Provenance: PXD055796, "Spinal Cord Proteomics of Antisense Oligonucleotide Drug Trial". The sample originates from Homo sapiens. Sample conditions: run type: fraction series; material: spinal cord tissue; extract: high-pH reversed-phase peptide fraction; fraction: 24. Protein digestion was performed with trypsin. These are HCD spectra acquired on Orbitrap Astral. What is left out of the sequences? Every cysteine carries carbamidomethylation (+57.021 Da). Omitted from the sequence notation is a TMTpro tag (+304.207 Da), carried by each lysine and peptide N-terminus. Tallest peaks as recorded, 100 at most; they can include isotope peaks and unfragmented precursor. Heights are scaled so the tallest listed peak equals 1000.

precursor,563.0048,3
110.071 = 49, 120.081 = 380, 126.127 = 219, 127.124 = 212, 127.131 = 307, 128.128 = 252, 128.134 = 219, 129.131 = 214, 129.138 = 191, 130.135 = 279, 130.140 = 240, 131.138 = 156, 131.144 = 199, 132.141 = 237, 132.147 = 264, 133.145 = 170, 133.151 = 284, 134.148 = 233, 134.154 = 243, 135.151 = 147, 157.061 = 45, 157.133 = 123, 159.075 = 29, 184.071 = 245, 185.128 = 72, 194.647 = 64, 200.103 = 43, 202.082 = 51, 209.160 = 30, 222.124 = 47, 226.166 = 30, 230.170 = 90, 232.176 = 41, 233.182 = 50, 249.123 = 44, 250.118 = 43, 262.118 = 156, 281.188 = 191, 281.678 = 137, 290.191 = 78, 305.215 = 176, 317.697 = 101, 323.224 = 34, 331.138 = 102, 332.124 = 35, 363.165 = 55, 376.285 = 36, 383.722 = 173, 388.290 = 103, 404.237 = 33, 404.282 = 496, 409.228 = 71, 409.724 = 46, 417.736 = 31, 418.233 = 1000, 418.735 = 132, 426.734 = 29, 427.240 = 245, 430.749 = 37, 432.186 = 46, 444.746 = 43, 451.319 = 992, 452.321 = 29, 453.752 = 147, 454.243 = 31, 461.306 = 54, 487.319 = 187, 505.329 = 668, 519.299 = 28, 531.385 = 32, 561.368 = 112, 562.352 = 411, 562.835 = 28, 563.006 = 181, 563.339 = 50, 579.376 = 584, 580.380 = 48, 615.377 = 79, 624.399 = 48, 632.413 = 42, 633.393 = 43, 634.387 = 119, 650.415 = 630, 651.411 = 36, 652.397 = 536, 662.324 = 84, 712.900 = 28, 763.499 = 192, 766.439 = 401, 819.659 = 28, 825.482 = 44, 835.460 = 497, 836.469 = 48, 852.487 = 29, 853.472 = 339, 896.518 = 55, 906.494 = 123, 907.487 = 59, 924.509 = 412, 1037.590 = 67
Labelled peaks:
451.319	y1
226.166	y1 2+
579.376	y2
290.191	y2 2+
650.415	y3
763.499	y4
404.282	b1
505.329	b2
652.397	b3
766.439	b4
853.472	b5
924.509	b6
1037.590	b7
561.368	y2-H2O
281.678	y2-NH3 2+
633.393	y3-NH3
487.319	b2-H2O
634.387	b3-H2O
835.460	b5-H2O
906.494	b6-H2O
376.285	a1
624.399	a3
825.482	a5
896.518	a6
563.006	p 3+
157.133	AL-CO internal
159.075	SA internal
184.071	NS-H2O internal
185.128	AL internal
200.103	AQ internal
202.082	NS internal
249.123	TF internal
262.118	FN internal
363.165	TFN internal
120.081	F immonium
305.215	tag ion
126.127	tag reporter
127.124	tag reporter
127.131	tag reporter
128.128	tag reporter
128.134	tag reporter
129.131	tag reporter
129.138	tag reporter
130.135	tag reporter
130.140	tag reporter
131.138	tag reporter
131.144	tag reporter
132.141	tag reporter
132.147	tag reporter
133.145	tag reporter
133.151	tag reporter
134.148	tag reporter
134.154	tag reporter
135.151	tag reporter
452.321	y1 isotope
563.339	p 3+ isotope
580.380	y2 isotope
836.469	b5-H2O isotope
Peptide: VTFNSALAQK
Match confidence: 0.99
Runners-up: n/a
Formula: C64[13C]14H129N15[15N]4O21
Calculated monoisotopic mass: 1685.9962 Da
Explained intensity: 76%
Backbone bonds with an ion: 9 of 9
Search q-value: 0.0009
Protein match: Integral membrane protein 2B (ITM2B, Q9Y287)
Organism: Homo sapiens
Measured neutral mass: 1685.993 Da
Order taken from the database: none